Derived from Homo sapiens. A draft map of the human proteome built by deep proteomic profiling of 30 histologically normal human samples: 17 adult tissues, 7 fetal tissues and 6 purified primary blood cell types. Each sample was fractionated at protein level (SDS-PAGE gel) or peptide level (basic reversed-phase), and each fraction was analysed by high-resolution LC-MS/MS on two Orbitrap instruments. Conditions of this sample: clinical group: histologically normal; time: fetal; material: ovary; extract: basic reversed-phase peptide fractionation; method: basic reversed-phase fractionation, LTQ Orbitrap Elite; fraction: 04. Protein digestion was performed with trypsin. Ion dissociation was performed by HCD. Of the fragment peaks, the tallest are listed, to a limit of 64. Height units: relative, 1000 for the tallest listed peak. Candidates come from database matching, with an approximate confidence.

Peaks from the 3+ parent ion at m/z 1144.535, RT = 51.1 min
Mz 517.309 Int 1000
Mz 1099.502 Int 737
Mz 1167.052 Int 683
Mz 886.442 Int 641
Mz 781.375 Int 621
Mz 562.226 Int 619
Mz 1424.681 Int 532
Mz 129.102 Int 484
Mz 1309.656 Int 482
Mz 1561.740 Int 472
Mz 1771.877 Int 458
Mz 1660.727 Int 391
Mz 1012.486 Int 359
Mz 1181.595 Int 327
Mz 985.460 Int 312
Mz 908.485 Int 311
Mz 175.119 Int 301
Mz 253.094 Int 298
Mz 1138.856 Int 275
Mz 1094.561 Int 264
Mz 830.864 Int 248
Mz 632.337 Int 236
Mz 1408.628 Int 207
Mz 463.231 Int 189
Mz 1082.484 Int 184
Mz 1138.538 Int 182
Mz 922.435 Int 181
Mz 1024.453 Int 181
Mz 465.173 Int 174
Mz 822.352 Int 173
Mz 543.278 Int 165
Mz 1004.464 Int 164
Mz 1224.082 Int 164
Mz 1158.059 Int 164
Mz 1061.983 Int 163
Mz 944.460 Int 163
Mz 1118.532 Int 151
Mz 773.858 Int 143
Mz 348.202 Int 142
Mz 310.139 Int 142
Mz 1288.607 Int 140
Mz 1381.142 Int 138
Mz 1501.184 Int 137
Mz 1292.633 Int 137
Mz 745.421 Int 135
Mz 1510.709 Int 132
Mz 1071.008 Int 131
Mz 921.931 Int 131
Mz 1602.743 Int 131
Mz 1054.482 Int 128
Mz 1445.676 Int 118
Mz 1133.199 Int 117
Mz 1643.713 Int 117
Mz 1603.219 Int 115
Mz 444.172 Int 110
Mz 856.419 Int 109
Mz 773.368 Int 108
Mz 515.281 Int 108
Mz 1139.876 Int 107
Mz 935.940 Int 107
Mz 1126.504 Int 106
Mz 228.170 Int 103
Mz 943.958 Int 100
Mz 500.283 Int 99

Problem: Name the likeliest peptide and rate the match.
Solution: KVGEEQGQENPPDHDPIHDQSWYLDQTLR
Est. probability: 0.99
Alternatives: none close

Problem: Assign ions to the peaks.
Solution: 175.119 = y1 | 228.170 = b2 | 253.094 = internal DH | 310.139 = internal PPD | 348.202 = internal PIH | 444.172 = internal GEEQ | 463.231 = internal HDPI | 465.173 = internal PDHD | 500.283 = y4-NH3 | 515.281 = a5 | 517.309 = y4 | 543.278 = b5 | 562.226 = internal PPDHD | 632.337 = y5 | 745.421 = y6 | 781.375 = y12++ | 822.352 = b15-NH3++ | 830.864 = b15++ | 856.419 = b8 | 886.442 = y14++ | 908.485 = y7 | 935.940 = b17++ | 943.958 = y15++ | 944.460 = y15++ isotope | 985.460 = b9 | 1004.464 = b18++ | 1012.486 = y16++ | 1061.983 = b19++ | 1082.484 = b10-NH3 | 1094.561 = y8 | 1099.502 = b10 | 1118.532 = y18++ | 1138.538 = precursor-H2O+++ | 1138.856 = precursor-NH3+++ | 1167.052 = y19++ | 1181.595 = y9 | 1224.082 = y20++ | 1288.607 = y21++ | 1292.633 = y10-NH3 | 1309.656 = y10 | 1381.142 = y23++ | 1408.628 = b13 | 1424.681 = y11 | 1501.184 = y25-NH3++ | 1561.740 = y12 | 1660.727 = b15 | 1771.877 = y14

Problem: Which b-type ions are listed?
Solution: b2, b5, b8, b9, b10, b13, b15, b17, b18 and b19.

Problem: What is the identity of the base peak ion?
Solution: The ion observed at m/z 517.309 is y4. It represents the last 4 residues (QTLR), charge 1+.

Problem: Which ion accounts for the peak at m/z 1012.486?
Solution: The ion at m/z 1012.486 is y16++, corresponding to the last 16 residues (HDPIHDQSWYLDQTLR), charge 2+.